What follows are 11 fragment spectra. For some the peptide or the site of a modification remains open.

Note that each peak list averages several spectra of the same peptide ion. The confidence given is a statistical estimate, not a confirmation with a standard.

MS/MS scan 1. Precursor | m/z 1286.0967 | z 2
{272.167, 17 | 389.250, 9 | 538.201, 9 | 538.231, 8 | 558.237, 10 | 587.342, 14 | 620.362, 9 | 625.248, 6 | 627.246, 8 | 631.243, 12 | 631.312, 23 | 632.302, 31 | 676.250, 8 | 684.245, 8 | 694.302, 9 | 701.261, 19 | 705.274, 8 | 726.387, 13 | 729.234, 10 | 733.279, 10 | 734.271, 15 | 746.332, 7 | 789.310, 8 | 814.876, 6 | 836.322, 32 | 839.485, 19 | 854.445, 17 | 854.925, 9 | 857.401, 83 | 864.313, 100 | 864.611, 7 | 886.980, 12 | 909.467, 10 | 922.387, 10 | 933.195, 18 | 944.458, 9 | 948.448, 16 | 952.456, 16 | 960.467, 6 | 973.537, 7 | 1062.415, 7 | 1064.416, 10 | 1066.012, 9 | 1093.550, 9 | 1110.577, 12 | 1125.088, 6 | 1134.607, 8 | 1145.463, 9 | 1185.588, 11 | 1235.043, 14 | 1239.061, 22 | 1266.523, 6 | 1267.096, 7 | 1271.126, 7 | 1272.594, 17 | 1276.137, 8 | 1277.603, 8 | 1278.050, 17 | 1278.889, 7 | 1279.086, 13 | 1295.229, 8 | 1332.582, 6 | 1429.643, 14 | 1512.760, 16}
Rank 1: YYDYAGMPTPGGILSQPEPFDPR
Match confidence: highly likely
Explained intensity: 38%
Peak identities:
{272.167, 17 "y_2" | 389.250, 9 "n/a" | 538.201, 9 "n/a" | 538.231, 8 "n/a" | 558.237, 10 "n/a" | 587.342, 14 "n/a" | 620.362, 9 "n/a" | 625.248, 6 "n/a" | 627.246, 8 "n/a" | 631.243, 12 "n/a" | 631.312, 23 "y_5" | 632.302, 31 "n/a" | 676.250, 8 "b_5" | 684.245, 8 "n/a" | 694.302, 9 "n/a" | 701.261, 19 "n/a" | 705.274, 8 "a_6" | 726.387, 13 "n/a" | 729.234, 10 "n/a" | 733.279, 10 "b_6" | 734.271, 15 "n/a" | 746.332, 7 "n/a" | 789.310, 8 "n/a" | 814.876, 6 "n/a" | 836.322, 32 "a_7" | 839.485, 19 "n/a" | 854.445, 17 "y_16 2+" | 854.925, 9 "n/a" | 857.401, 83 "y_7" | 864.313, 100 "b_7" | 864.611, 7 "n/a" | 886.980, 12 "n/a" | 909.467, 10 "n/a" | 922.387, 10 "n/a" | 933.195, 18 "n/a" | 944.458, 9 "n/a" | 948.448, 16 "y_18 2+" | 952.456, 16 "n/a" | 960.467, 6 "n/a" | 973.537, 7 "n/a" | 1062.415, 7 "b_9" | 1064.416, 10 "n/a" | 1066.012, 9 "n/a" | 1093.550, 9 "n/a" | 1110.577, 12 "n/a" | 1125.088, 6 "n/a" | 1134.607, 8 "n/a" | 1145.463, 9 "n/a" | 1185.588, 11 "y_10" | 1235.043, 14 "n/a" | 1239.061, 22 "n/a" | 1266.523, 6 "n/a" | 1267.096, 7 "n/a" | 1271.126, 7 "n/a" | 1272.594, 17 "n/a" | 1276.137, 8 "n/a" | 1277.603, 8 "p-NH3 2+" | 1278.050, 17 "n/a" | 1278.889, 7 "n/a" | 1279.086, 13 "n/a" | 1295.229, 8 "n/a" | 1332.582, 6 "n/a" | 1429.643, 14 "n/a" | 1512.760, 16 "n/a"}

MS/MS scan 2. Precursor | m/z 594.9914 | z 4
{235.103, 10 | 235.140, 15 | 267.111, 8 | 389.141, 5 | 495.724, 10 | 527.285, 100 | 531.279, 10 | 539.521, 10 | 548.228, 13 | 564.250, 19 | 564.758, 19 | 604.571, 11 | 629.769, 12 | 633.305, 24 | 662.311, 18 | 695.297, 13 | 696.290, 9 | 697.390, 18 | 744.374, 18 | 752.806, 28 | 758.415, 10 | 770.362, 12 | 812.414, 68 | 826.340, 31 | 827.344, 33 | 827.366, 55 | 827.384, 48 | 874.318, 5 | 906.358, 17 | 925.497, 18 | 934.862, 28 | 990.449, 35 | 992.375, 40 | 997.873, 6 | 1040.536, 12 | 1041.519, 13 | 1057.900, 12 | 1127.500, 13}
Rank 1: VYMDGC(cam)FDMMHYGHC(cam)NALR
Match confidence: almost certain
Explained intensity: 47%
Peak identities:
{235.103, 10 "n/a" | 235.140, 15 "a_2" | 267.111, 8 "n/a" | 389.141, 5 "n/a" | 495.724, 10 "y_8 2+" | 527.285, 100 "n/a" | 531.279, 10 "n/a" | 539.521, 10 "n/a" | 548.228, 13 "n/a" | 564.250, 19 "y_9 2+" | 564.758, 19 "y_9 2+ isotope" | 604.571, 11 "y_14 3+" | 629.769, 12 "y_10 2+" | 633.305, 24 "y_5" | 662.311, 18 "n/a" | 695.297, 13 "y_11 2+" | 696.290, 9 "n/a" | 697.390, 18 "n/a" | 744.374, 18 "n/a" | 752.806, 28 "y_12 2+" | 758.415, 10 "n/a" | 770.362, 12 "y_6" | 812.414, 68 "n/a" | 826.340, 31 "y_13 2+" | 827.344, 33 "n/a" | 827.366, 55 "n/a" | 827.384, 48 "y_7" | 874.318, 5 "n/a" | 906.358, 17 "y_14 2+" | 925.497, 18 "n/a" | 934.862, 28 "y_15 2+" | 990.449, 35 "y_8" | 992.375, 40 "y_16 2+" | 997.873, 6 "n/a" | 1040.536, 12 "n/a" | 1041.519, 13 "n/a" | 1057.900, 12 "y_17 2+" | 1127.500, 13 "y_9"}

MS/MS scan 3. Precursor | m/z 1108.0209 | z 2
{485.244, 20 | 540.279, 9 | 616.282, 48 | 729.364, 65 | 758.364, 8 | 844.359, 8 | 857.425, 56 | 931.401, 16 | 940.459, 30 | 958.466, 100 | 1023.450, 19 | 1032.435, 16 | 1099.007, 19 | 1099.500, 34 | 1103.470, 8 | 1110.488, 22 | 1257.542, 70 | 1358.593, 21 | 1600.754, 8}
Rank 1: VAQWMLQTPGATSYM(ox)GC(cam)IGK
Match confidence: highly likely
Explained intensity: 86%
Peak identities:
{485.244, 20 "b_4" | 540.279, 9 "n/a" | 616.282, 48 "b_5" | 729.364, 65 "b_6" | 758.364, 8 "n/a" | 844.359, 8 "y_7" | 857.425, 56 "b_7" | 931.401, 16 "n/a" | 940.459, 30 "b_8-H2O" | 958.466, 100 "b_8" | 1023.450, 19 "n/a" | 1032.435, 16 "y_9" | 1099.007, 19 "p-H2O 2+" | 1099.500, 34 "p-NH3 2+" | 1103.470, 8 "y_10" | 1110.488, 22 "n/a" | 1257.542, 70 "y_12" | 1358.593, 21 "y_13" | 1600.754, 8 "n/a"}

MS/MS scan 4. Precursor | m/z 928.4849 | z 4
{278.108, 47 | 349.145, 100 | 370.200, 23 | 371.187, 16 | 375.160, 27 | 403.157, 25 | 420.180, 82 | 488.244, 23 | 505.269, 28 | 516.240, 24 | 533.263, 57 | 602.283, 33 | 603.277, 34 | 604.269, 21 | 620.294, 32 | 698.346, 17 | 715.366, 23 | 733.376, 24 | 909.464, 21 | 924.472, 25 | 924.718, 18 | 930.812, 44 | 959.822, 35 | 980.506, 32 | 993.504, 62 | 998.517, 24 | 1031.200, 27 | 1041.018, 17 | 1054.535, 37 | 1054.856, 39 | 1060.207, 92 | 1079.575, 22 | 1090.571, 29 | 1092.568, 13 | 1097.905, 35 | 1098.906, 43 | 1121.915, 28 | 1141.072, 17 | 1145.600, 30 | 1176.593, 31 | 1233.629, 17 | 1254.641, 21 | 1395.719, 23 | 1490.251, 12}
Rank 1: YNAALSLTSPDLIASLHLNNHGDTLVASYYHLVK
Match confidence: highly likely
Explained intensity: 67%
Protein match: Outer plastidial membrane protein porin (POR1, P42057)
Peak identities:
{278.108, 47 "b_2" | 349.145, 100 "b_3" | 370.200, 23 "internal NAAL" | 371.187, 16 "n/a" | 375.160, 27 "n/a" | 403.157, 25 "b_4-NH3" | 420.180, 82 "b_4" | 488.244, 23 "n/a" | 505.269, 28 "a_5" | 516.240, 24 "b_5-NH3" | 533.263, 57 "b_5" | 602.283, 33 "b_6-H2O" | 603.277, 34 "n/a" | 604.269, 21 "n/a" | 620.294, 32 "b_6" | 698.346, 17 "n/a" | 715.366, 23 "b_7-H2O" | 733.376, 24 "b_7" | 909.464, 21 "y_7" | 924.472, 25 "n/a" | 924.718, 18 "n/a" | 930.812, 44 "y_25 3+" | 959.822, 35 "y_26 3+" | 980.506, 32 "y_8" | 993.504, 62 "y_27 3+" | 998.517, 24 "n/a" | 1031.200, 27 "y_28 3+" | 1041.018, 17 "y_18 2+" | 1054.535, 37 "n/a" | 1054.856, 39 "n/a" | 1060.207, 92 "y_29 3+" | 1079.575, 22 "y_9" | 1090.571, 29 "n/a" | 1092.568, 13 "n/a" | 1097.905, 35 "y_30 3+" | 1098.906, 43 "n/a" | 1121.915, 28 "n/a" | 1141.072, 17 "y_20 2+" | 1145.600, 30 "n/a" | 1176.593, 31 "y_21 2+" | 1233.629, 17 "n/a" | 1254.641, 21 "n/a" | 1395.719, 23 "y_25 2+" | 1490.251, 12 "n/a"}

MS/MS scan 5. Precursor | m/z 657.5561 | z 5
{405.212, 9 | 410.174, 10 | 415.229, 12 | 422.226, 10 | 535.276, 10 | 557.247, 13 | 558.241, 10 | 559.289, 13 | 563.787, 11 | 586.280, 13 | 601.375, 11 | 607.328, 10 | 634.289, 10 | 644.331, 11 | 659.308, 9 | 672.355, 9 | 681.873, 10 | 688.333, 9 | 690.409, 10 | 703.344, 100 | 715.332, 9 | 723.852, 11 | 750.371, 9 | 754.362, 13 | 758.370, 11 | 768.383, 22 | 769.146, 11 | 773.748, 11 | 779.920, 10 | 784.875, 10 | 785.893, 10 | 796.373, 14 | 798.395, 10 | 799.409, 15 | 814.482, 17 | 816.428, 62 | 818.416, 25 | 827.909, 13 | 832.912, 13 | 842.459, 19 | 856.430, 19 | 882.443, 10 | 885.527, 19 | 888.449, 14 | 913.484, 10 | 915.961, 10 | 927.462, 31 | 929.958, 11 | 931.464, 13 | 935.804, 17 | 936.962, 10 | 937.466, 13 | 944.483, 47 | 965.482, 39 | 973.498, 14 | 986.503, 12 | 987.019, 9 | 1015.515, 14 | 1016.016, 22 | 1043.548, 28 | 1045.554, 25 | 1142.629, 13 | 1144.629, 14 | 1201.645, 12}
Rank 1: VLGPLGADDKPFKPYEPVFAVVQIGSHQFK
Match confidence: highly likely
Explained intensity: 40%
Peak identities:
{405.212, 9 "n/a" | 410.174, 10 "internal GSHQ" | 415.229, 12 "internal PVFA" | 422.226, 10 "y_3" | 535.276, 10 "n/a" | 557.247, 13 "n/a" | 558.241, 10 "n/a" | 559.289, 13 "y_4" | 563.787, 11 "n/a" | 586.280, 13 "internal PYEPV" | 601.375, 11 "n/a" | 607.328, 10 "y_11 2+" | 634.289, 10 "n/a" | 644.331, 11 "n/a" | 659.308, 9 "n/a" | 672.355, 9 "y_12-NH3 2+" | 681.873, 10 "n/a" | 688.333, 9 "n/a" | 690.409, 10 "n/a" | 703.344, 100 "y_6" | 715.332, 9 "n/a" | 723.852, 11 "n/a" | 750.371, 9 "n/a" | 754.362, 13 "n/a" | 758.370, 11 "n/a" | 768.383, 22 "n/a" | 769.146, 11 "n/a" | 773.748, 11 "n/a" | 779.920, 10 "n/a" | 784.875, 10 "n/a" | 785.893, 10 "n/a" | 796.373, 14 "n/a" | 798.395, 10 "n/a" | 799.409, 15 "y_7-NH3" | 814.482, 17 "n/a" | 816.428, 62 "y_7" | 818.416, 25 "n/a" | 827.909, 13 "n/a" | 832.912, 13 "n/a" | 842.459, 19 "n/a" | 856.430, 19 "n/a" | 882.443, 10 "n/a" | 885.527, 19 "n/a" | 888.449, 14 "n/a" | 913.484, 10 "n/a" | 915.961, 10 "y_16-H2O 2+" | 927.462, 31 "y_8-NH3" | 929.958, 11 "n/a" | 931.464, 13 "n/a" | 935.804, 17 "n/a" | 936.962, 10 "n/a" | 937.466, 13 "n/a" | 944.483, 47 "y_8" | 965.482, 39 "n/a" | 973.498, 14 "y_17 2+" | 986.503, 12 "n/a" | 987.019, 9 "n/a" | 1015.515, 14 "n/a" | 1016.016, 22 "n/a" | 1043.548, 28 "y_9" | 1045.554, 25 "b_11-H2O" | 1142.629, 13 "y_10" | 1144.629, 14 "n/a" | 1201.645, 12 "n/a"}

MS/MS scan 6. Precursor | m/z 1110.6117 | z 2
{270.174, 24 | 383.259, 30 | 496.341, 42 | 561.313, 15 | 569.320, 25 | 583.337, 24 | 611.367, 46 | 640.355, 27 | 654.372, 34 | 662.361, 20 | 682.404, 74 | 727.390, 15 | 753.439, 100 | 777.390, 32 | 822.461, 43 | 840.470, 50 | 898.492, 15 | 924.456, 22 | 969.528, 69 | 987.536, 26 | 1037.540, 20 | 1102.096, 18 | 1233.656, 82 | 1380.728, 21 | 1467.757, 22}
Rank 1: VVALLDAASFPVLFDTSLVDK
Match confidence: almost certain
Explained intensity: 84%
Peak identities:
{270.174, 24 "b_3" | 383.259, 30 "b_4" | 496.341, 42 "b_5" | 561.313, 15 "y_5" | 569.320, 25 "n/a" | 583.337, 24 "n/a" | 611.367, 46 "b_6" | 640.355, 27 "n/a" | 654.372, 34 "n/a" | 662.361, 20 "y_6" | 682.404, 74 "b_7" | 727.390, 15 "n/a" | 753.439, 100 "b_8" | 777.390, 32 "y_7" | 822.461, 43 "b_9-H2O" | 840.470, 50 "b_9" | 898.492, 15 "n/a" | 924.456, 22 "y_8" | 969.528, 69 "b_10-H2O" | 987.536, 26 "b_10" | 1037.540, 20 "y_9" | 1102.096, 18 "p-NH3 2+" | 1233.656, 82 "y_11" | 1380.728, 21 "y_12" | 1467.757, 22 "y_13"}

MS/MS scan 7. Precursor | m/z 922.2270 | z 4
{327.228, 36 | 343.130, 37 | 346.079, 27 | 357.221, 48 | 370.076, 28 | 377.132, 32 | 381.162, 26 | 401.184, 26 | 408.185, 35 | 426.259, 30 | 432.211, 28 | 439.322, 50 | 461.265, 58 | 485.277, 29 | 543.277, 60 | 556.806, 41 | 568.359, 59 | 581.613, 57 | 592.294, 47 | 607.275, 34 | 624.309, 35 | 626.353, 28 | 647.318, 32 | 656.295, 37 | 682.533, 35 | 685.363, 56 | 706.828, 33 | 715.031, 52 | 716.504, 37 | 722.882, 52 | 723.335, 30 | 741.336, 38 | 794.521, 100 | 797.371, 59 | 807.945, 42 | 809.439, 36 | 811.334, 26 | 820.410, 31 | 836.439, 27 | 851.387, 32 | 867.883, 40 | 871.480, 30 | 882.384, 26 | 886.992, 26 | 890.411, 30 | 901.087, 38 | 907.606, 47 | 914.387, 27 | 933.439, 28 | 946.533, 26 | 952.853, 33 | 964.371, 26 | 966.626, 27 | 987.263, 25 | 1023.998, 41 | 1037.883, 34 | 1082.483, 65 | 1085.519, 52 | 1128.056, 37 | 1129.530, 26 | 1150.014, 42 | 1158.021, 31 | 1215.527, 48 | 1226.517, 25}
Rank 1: VIIIEILLGPYM(ox)GPVMYEAQLLMDMLMMVNTK
Match confidence: about even
Alternatives: VIIIEILLGPYMGPVMYEAQLLM(ox)DMLMMVNTK (less likely); VIIIEILLGPYMGPVM(ox)YEAQLLMDMLMMVNTK (less likely)
Peak identities, taking the likeliest candidate:
{327.228, 36 "n/a" | 343.130, 37 "n/a" | 346.079, 27 "n/a" | 357.221, 48 "n/a" | 370.076, 28 "n/a" | 377.132, 32 "n/a" | 381.162, 26 "n/a" | 401.184, 26 "internal M(ox)GPV" | 408.185, 35 "n/a" | 426.259, 30 "internal AQLL" | 432.211, 28 "n/a" | 439.322, 50 "b_4" | 461.265, 58 "y_4" | 485.277, 29 "n/a" | 543.277, 60 "n/a" | 556.806, 41 "n/a" | 568.359, 59 "b_5" | 581.613, 57 "n/a" | 592.294, 47 "y_5" | 607.275, 34 "y_10 2+" | 624.309, 35 "n/a" | 626.353, 28 "n/a" | 647.318, 32 "n/a" | 656.295, 37 "n/a" | 682.533, 35 "n/a" | 685.363, 56 "n/a" | 706.828, 33 "n/a" | 715.031, 52 "n/a" | 716.504, 37 "n/a" | 722.882, 52 "n/a" | 723.335, 30 "y_6" | 741.336, 38 "n/a" | 794.521, 100 "b_7" | 797.371, 59 "n/a" | 807.945, 42 "n/a" | 809.439, 36 "n/a" | 811.334, 26 "n/a" | 820.410, 31 "n/a" | 836.439, 27 "y_7" | 851.387, 32 "n/a" | 867.883, 40 "n/a" | 871.480, 30 "n/a" | 882.384, 26 "n/a" | 886.992, 26 "n/a" | 890.411, 30 "n/a" | 901.087, 38 "n/a" | 907.606, 47 "b_8" | 914.387, 27 "n/a" | 933.439, 28 "n/a" | 946.533, 26 "n/a" | 952.853, 33 "n/a" | 964.371, 26 "n/a" | 966.626, 27 "n/a" | 987.263, 25 "n/a" | 1023.998, 41 "n/a" | 1037.883, 34 "n/a" | 1082.483, 65 "y_9" | 1085.519, 52 "n/a" | 1128.056, 37 "n/a" | 1129.530, 26 "y_19 2+" | 1150.014, 42 "n/a" | 1158.021, 31 "y_20 2+" | 1215.527, 48 "n/a" | 1226.517, 25 "n/a"}

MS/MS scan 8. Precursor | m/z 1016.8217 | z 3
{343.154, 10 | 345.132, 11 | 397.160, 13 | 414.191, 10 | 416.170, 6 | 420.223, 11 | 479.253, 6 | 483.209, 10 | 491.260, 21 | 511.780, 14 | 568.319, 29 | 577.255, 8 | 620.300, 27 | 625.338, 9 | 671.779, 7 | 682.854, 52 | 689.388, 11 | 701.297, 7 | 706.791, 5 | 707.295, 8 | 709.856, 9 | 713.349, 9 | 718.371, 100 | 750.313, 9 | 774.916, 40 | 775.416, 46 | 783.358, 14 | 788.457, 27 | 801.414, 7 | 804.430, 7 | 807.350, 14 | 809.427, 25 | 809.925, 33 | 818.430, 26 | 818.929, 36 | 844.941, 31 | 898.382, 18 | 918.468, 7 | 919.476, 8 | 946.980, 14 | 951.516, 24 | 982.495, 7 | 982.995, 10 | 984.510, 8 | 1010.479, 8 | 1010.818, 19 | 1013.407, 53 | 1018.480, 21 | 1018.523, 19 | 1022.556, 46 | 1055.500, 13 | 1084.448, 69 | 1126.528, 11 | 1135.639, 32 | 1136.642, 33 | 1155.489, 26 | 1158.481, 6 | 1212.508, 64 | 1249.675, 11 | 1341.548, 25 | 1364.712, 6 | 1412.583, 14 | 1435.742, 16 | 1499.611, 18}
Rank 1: VPIPPGQVYAIN(deam)DALSAEGAADDYEAC(cam)LK
Match confidence: almost certain
Explained intensity: 45%
Peak identities:
{343.154, 10 "n/a" | 345.132, 11 "internal SAEG" | 397.160, 13 "n/a" | 414.191, 10 "n/a" | 416.170, 6 "n/a" | 420.223, 11 "y_3" | 479.253, 6 "internal PPGQV" | 483.209, 10 "n/a" | 491.260, 21 "y_4" | 511.780, 14 "n/a" | 568.319, 29 "n/a" | 577.255, 8 "n/a" | 620.300, 27 "y_5" | 625.338, 9 "n/a" | 671.779, 7 "n/a" | 682.854, 52 "n/a" | 689.388, 11 "b_7" | 701.297, 7 "n/a" | 706.791, 5 "y_13 2+" | 707.295, 8 "y_13 2+ isotope" | 709.856, 9 "n/a" | 713.349, 9 "n/a" | 718.371, 100 "n/a" | 750.313, 9 "y_14 2+" | 774.916, 40 "n/a" | 775.416, 46 "n/a" | 783.358, 14 "y_6" | 788.457, 27 "b_8" | 801.414, 7 "n/a" | 804.430, 7 "n/a" | 807.350, 14 "n/a" | 809.427, 25 "n/a" | 809.925, 33 "n/a" | 818.430, 26 "n/a" | 818.929, 36 "n/a" | 844.941, 31 "n/a" | 898.382, 18 "y_7" | 918.468, 7 "n/a" | 919.476, 8 "n/a" | 946.980, 14 "n/a" | 951.516, 24 "b_9" | 982.495, 7 "n/a" | 982.995, 10 "n/a" | 984.510, 8 "n/a" | 1010.479, 8 "n/a" | 1010.818, 19 "p-H2O 3+" | 1013.407, 53 "y_8" | 1018.480, 21 "n/a" | 1018.523, 19 "n/a" | 1022.556, 46 "b_10" | 1055.500, 13 "n/a" | 1084.448, 69 "y_9" | 1126.528, 11 "n/a" | 1135.639, 32 "b_11" | 1136.642, 33 "b_11 isotope" | 1155.489, 26 "y_10" | 1158.481, 6 "n/a" | 1212.508, 64 "y_11" | 1249.675, 11 "n/a" | 1341.548, 25 "y_12" | 1364.712, 6 "n/a" | 1412.583, 14 "y_13" | 1435.742, 16 "n/a" | 1499.611, 18 "y_14"}

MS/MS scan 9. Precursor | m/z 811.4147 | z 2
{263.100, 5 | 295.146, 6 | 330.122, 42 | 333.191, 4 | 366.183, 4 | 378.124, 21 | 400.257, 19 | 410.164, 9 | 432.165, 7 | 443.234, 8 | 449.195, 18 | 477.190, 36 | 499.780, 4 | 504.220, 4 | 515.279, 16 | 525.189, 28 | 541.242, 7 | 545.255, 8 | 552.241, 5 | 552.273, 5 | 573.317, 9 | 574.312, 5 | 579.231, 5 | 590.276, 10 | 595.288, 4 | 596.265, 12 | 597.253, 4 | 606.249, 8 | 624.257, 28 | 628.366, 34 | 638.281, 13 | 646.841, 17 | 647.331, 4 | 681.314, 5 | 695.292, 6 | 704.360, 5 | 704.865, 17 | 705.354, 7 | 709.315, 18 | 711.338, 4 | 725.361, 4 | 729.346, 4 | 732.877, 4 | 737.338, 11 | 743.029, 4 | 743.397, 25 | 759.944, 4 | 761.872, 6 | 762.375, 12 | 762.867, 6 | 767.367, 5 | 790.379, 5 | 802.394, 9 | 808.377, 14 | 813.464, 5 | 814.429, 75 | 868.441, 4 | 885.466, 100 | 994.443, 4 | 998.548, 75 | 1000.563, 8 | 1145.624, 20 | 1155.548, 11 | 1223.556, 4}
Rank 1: VDDFFLAADLDKPR
Match confidence: almost certain
Explained intensity: 75%
Peak identities:
{263.100, 5 "internal DF" | 295.146, 6 "n/a" | 330.122, 42 "b_3" | 333.191, 4 "n/a" | 366.183, 4 "n/a" | 378.124, 21 "internal DDF" | 400.257, 19 "y_3" | 410.164, 9 "internal DFF" | 432.165, 7 "n/a" | 443.234, 8 "y_8 2+" | 449.195, 18 "a_4" | 477.190, 36 "b_4" | 499.780, 4 "y_9 2+" | 504.220, 4 "n/a" | 515.279, 16 "y_4" | 525.189, 28 "internal DDFF" | 541.242, 7 "n/a" | 545.255, 8 "n/a" | 552.241, 5 "n/a" | 552.273, 5 "n/a" | 573.317, 9 "y_10 2+" | 574.312, 5 "n/a" | 579.231, 5 "n/a" | 590.276, 10 "n/a" | 595.288, 4 "n/a" | 596.265, 12 "a_5" | 597.253, 4 "n/a" | 606.249, 8 "b_5-H2O" | 624.257, 28 "b_5" | 628.366, 34 "y_5" | 638.281, 13 "n/a" | 646.841, 17 "y_11 2+" | 647.331, 4 "n/a" | 681.314, 5 "n/a" | 695.292, 6 "n/a" | 704.360, 5 "y_12 2+" | 704.865, 17 "n/a" | 705.354, 7 "n/a" | 709.315, 18 "n/a" | 711.338, 4 "n/a" | 725.361, 4 "n/a" | 729.346, 4 "n/a" | 732.877, 4 "n/a" | 737.338, 11 "b_6" | 743.029, 4 "n/a" | 743.397, 25 "y_6" | 759.944, 4 "n/a" | 761.872, 6 "y_13 2+" | 762.375, 12 "n/a" | 762.867, 6 "n/a" | 767.367, 5 "n/a" | 790.379, 5 "b_7-H2O" | 802.394, 9 "p-H2O 2+" | 808.377, 14 "b_7" | 813.464, 5 "n/a" | 814.429, 75 "y_7" | 868.441, 4 "y_8-NH3" | 885.466, 100 "y_8" | 994.443, 4 "b_9" | 998.548, 75 "y_9" | 1000.563, 8 "n/a" | 1145.624, 20 "y_10" | 1155.548, 11 "n/a" | 1223.556, 4 "n/a"}

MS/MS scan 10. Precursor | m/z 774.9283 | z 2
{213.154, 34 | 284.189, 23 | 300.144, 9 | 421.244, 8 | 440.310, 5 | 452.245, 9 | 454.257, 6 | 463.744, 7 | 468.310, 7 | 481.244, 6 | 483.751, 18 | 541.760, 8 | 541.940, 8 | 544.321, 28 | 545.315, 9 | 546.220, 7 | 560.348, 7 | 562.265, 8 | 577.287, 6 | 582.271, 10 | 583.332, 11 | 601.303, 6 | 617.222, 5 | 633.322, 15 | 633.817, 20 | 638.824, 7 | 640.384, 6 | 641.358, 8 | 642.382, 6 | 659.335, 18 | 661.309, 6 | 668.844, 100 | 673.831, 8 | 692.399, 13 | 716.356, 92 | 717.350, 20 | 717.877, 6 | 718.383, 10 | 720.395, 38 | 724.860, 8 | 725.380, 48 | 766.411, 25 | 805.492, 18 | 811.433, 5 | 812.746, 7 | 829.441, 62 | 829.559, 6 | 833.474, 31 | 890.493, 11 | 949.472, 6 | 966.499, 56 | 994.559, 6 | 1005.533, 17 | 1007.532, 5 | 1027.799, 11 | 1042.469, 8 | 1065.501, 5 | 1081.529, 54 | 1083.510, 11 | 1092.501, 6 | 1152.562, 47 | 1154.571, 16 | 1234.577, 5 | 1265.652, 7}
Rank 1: VLALADHLGDNAIAR
Match confidence: almost certain
Explained intensity: 74%
Peak identities:
{213.154, 34 "b_2" | 284.189, 23 "b_3" | 300.144, 9 "n/a" | 421.244, 8 "n/a" | 440.310, 5 "a_5" | 452.245, 9 "n/a" | 454.257, 6 "n/a" | 463.744, 7 "n/a" | 468.310, 7 "b_5" | 481.244, 6 "n/a" | 483.751, 18 "y_9 2+" | 541.760, 8 "n/a" | 541.940, 8 "n/a" | 544.321, 28 "y_5" | 545.315, 9 "n/a" | 546.220, 7 "n/a" | 560.348, 7 "n/a" | 562.265, 8 "n/a" | 577.287, 6 "n/a" | 582.271, 10 "n/a" | 583.332, 11 "b_6" | 601.303, 6 "n/a" | 617.222, 5 "n/a" | 633.322, 15 "y_12 2+" | 633.817, 20 "y_12 2+ isotope" | 638.824, 7 "n/a" | 640.384, 6 "n/a" | 641.358, 8 "n/a" | 642.382, 6 "n/a" | 659.335, 18 "y_6" | 661.309, 6 "n/a" | 668.844, 100 "y_13 2+" | 673.831, 8 "n/a" | 692.399, 13 "a_7" | 716.356, 92 "y_7" | 717.350, 20 "y_7 isotope" | 717.877, 6 "n/a" | 718.383, 10 "n/a" | 720.395, 38 "b_7" | 724.860, 8 "n/a" | 725.380, 48 "y_14 2+" | 766.411, 25 "p-NH3 2+" | 805.492, 18 "n/a" | 811.433, 5 "y_8-H2O" | 812.746, 7 "n/a" | 829.441, 62 "y_8" | 829.559, 6 "n/a" | 833.474, 31 "b_8" | 890.493, 11 "b_9" | 949.472, 6 "y_9-NH3" | 966.499, 56 "y_9" | 994.559, 6 "n/a" | 1005.533, 17 "b_10" | 1007.532, 5 "n/a" | 1027.799, 11 "n/a" | 1042.469, 8 "n/a" | 1065.501, 5 "n/a" | 1081.529, 54 "y_10" | 1083.510, 11 "n/a" | 1092.501, 6 "n/a" | 1152.562, 47 "y_11" | 1154.571, 16 "n/a" | 1234.577, 5 "n/a" | 1265.652, 7 "y_12"}

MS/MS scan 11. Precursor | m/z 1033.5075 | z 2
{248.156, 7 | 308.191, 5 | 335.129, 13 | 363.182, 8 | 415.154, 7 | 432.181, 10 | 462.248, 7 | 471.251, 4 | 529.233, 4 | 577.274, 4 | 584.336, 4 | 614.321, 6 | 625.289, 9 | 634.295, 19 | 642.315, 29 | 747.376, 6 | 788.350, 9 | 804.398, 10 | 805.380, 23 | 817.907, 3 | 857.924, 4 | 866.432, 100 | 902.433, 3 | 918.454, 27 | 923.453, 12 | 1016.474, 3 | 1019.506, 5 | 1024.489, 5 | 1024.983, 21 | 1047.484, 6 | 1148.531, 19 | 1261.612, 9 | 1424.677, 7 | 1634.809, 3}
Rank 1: YGNPPIYITENGIGDVDTK
Match confidence: almost certain
Explained intensity: 98%
Peak identities:
{248.156, 7 "y_2" | 308.191, 5 "internal PPI" | 335.129, 13 "b_3" | 363.182, 8 "y_3" | 415.154, 7 "b_4-NH3" | 432.181, 10 "b_4" | 462.248, 7 "y_4" | 471.251, 4 "internal PPIY" | 529.233, 4 "b_5" | 577.274, 4 "y_5" | 584.336, 4 "internal PPIYI" | 614.321, 6 "a_6" | 625.289, 9 "b_6-NH3" | 634.295, 19 "y_6" | 642.315, 29 "b_6" | 747.376, 6 "y_7" | 788.350, 9 "b_7-NH3" | 804.398, 10 "y_8" | 805.380, 23 "b_7" | 817.907, 3 "y_15 2+" | 857.924, 4 "y_16-NH3 2+" | 866.432, 100 "y_16 2+" | 902.433, 3 "n/a" | 918.454, 27 "b_8" | 923.453, 12 "y_17 2+" | 1016.474, 3 "n/a" | 1019.506, 5 "b_9" | 1024.489, 5 "p-H2O 2+" | 1024.983, 21 "p-NH3 2+" | 1047.484, 6 "y_10" | 1148.531, 19 "b_10" | 1261.612, 9 "y_12" | 1424.677, 7 "y_13" | 1634.809, 3 "y_15"}

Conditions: Species: Zea mays. The fragments were produced by CID.